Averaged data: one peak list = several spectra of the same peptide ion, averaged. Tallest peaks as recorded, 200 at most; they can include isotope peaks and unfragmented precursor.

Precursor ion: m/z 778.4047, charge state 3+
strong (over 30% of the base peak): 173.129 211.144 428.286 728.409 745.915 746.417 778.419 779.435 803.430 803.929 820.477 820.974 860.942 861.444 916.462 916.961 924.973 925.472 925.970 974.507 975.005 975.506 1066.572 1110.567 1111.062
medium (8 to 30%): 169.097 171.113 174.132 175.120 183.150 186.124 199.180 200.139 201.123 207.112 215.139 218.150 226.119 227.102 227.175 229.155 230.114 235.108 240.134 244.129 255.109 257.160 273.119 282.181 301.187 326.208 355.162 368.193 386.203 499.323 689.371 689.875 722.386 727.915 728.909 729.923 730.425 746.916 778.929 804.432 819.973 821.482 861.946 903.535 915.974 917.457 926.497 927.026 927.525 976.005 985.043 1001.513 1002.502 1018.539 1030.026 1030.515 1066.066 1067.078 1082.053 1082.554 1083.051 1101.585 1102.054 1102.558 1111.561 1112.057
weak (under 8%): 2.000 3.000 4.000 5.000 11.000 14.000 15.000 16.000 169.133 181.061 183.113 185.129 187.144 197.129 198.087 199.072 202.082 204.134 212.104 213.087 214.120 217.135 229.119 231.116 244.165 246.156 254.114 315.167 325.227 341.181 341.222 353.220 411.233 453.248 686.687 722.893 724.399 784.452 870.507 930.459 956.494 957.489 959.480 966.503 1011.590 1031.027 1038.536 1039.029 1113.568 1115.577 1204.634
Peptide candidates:
  IGSQVQDDIYQLWLQSQRR, probability 99%
Mods: none
Monoisotopic mass: 2332.1924 Da
From protein: Putative cellulose biosynthesis protein BcsQ (bcsQ, P37655)
Location: 167-185
Species: Escherichia coli
Ions assigned: 175.120 = y1, 689.371 = y10 2+, 745.915 = y11 2+, 803.430 = y12 2+, 860.942 = y13 2+, 924.973 = y14 2+, 974.507 = y15 2+, 1038.536 = y16 2+, 1082.053 = y17 2+, 1110.567 = y18 2+, 171.113 = b2, 386.203 = b4, 915.974 = y14-H2O 2+, 916.462 = y14-NH3 2+, 1030.026 = y16-NH3 2+, 1102.054 = y18-NH3 2+, 240.134 = b3-H2O, 368.193 = b4-H2O, 255.109 = internal GSQ-H2O, 273.119 = internal GSQ, 315.167 = internal SQV, 689.875 = y10 2+ 13C, 746.417 = y11 2+ 13C, 746.916 = y11 2+ 13C2, 803.929 = y12 2+ 13C, 804.432 = y12 2+ 13C2, 861.444 = y13 2+ 13C, 861.946 = y13 2+ 13C2, 916.961 = y14-NH3 2+ 13C, 917.457 = y14-NH3 2+ 13C2, 925.472 = y14 2+ 13C, 925.970 = y14 2+ 13C2, 975.005 = y15 2+ 13C, 975.506 = y15 2+ 13C2, 976.005 = y15 2+ 13C3, 1030.515 = y16-NH3 2+ 13C, 1031.027 = y16-NH3 2+ 13C2, 1039.029 = y16 2+ 13C, 1082.554 = y17 2+ 13C, 1083.051 = y17 2+ 13C2, 1102.558 = y18-NH3 2+ 13C, 1111.062 = y18 2+ 13C, 1111.561 = y18 2+ 13C2, 1112.057 = y18 2+ 13C3

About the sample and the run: The sample was prepared from Escherichia coli. The spectra were recorded with HCD fragmentation.